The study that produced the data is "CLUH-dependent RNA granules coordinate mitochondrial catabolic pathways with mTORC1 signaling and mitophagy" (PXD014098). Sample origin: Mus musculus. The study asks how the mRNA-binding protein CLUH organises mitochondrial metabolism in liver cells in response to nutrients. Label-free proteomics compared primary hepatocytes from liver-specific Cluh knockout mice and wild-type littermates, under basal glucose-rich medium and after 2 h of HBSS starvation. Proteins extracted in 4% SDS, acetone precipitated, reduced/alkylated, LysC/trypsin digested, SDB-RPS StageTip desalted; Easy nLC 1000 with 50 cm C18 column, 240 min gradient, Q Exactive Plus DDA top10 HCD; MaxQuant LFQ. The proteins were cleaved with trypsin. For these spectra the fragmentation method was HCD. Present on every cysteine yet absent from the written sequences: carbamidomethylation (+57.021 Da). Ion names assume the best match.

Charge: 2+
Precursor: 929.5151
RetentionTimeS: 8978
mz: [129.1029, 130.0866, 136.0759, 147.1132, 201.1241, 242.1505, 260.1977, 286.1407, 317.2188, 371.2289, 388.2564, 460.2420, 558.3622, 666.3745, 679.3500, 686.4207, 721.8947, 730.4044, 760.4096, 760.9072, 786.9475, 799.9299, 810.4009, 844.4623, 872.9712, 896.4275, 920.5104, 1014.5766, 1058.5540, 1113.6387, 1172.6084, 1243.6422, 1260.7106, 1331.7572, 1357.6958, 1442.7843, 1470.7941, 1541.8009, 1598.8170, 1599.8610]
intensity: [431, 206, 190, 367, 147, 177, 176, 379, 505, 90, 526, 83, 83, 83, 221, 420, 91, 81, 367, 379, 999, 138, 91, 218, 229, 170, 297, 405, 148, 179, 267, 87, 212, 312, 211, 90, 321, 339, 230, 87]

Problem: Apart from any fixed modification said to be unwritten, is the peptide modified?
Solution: Nope.

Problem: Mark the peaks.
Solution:
m/z 129.1029: y1-H2O
m/z 130.0866: y1-NH3
m/z 147.1132: y1
m/z 242.1505: internal-LQ
m/z 260.1977: y2
m/z 286.1407: b3
m/z 317.2188: y3
m/z 371.2289: y4-NH3
m/z 388.2564: y4
m/z 558.3622: y6
m/z 666.3745: y14²⁺
m/z 679.3500: b14²⁺
m/z 686.4207: y8
m/z 721.8947: y15-NH3²⁺
m/z 730.4044: y15²⁺
m/z 786.9475: y16²⁺
m/z 799.9299: b17²⁺
m/z 844.4623: b8
m/z 872.9712: y18²⁺
m/z 920.5104: prec-H2O²⁺
m/z 1014.5766: y11
m/z 1113.6387: y12
m/z 1172.6084: b11
m/z 1243.6422: b12
m/z 1260.7106: y13
m/z 1331.7572: y14
m/z 1357.6958: b14
m/z 1442.7843: y15-NH3
m/z 1541.8009: b16
m/z 1598.8170: b17

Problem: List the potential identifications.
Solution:
1) IGDLQAFVGRDAGGIAGLK [almost certain]

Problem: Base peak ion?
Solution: The signal at m/z 786.9475 corresponds to y16²⁺, namely the last 16 residues (LQAFVGRDAGGIAGLK), charge 2+.